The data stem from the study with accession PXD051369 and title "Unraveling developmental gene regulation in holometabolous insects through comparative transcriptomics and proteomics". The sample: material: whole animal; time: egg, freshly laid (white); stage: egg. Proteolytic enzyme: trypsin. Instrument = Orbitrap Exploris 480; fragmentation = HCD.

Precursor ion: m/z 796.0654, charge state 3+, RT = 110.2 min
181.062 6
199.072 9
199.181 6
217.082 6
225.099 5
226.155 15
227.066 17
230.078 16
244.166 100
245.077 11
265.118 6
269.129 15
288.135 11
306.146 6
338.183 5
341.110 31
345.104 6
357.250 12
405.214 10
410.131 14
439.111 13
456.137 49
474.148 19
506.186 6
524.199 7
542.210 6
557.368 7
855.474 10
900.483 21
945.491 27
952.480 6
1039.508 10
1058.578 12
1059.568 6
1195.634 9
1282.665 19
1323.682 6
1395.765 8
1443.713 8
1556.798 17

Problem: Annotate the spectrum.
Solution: y2 +PK = 244.166; y3 +L = 357.250; y5 +SL = 557.368; y9 = 945.491; y10 +I = 1058.578; y11 +H = 1195.634; y12 +S = 1282.665; y17^2+ = 900.483; b2 +ED = 245.077; b4 +ND = 474.148; y2-H2O = 226.155; b2-H2O = 227.066; b3-H2O = 341.110; b4-H2O = 456.137; a2 = 217.082; internal-SH = 225.099; internal-DN = 230.078; internal-GTF-H2O = 288.135; internal-GTF = 306.146; internal-ISH = 338.183; internal-DND = 345.104; internal-GTFV = 405.214

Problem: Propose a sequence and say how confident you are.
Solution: EDNDIGTFVISHIGSEDSLLPK
Confidence: 99%

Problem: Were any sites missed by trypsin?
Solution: No.

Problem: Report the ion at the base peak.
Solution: The ion y2 accounts for m/z 244.166: the last 2 residues (PK), charge 1+.